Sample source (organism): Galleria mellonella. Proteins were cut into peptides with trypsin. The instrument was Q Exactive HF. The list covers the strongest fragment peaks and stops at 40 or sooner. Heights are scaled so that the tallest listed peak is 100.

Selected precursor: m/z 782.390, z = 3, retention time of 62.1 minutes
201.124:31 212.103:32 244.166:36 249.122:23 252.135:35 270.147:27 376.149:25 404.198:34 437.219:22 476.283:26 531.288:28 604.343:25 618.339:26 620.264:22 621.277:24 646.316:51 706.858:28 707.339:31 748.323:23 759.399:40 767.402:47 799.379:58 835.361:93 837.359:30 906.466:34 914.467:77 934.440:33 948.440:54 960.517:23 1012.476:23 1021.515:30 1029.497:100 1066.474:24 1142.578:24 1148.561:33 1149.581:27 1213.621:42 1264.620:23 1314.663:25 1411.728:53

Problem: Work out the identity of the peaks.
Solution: 1029.50: y8; 835.36: b7; 914.47: y7; 1411.73: y12; 767.40: y6; 1213.62: y10; 252.14: int. PTA-H2O; 934.44: b8; 270.15: int. PTA; 476.28: y4; 1314.66: y11; 604.34: y5; 1142.58: y9; 1012.48: y8-NH3

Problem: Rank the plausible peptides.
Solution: NSYENLNVPTALDFYQTSLR
How sure: secure

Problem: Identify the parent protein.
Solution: Arylphorin-like (LOC113516215, A0ABM3N0F0), residues 405 to 424.

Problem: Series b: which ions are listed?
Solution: b7 and b8.

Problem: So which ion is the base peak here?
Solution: The peak at m/z 1029.497 is the ion y8, which here means the last 8 residues (DFYQTSLR), charge 1+.

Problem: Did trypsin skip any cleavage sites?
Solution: No, none.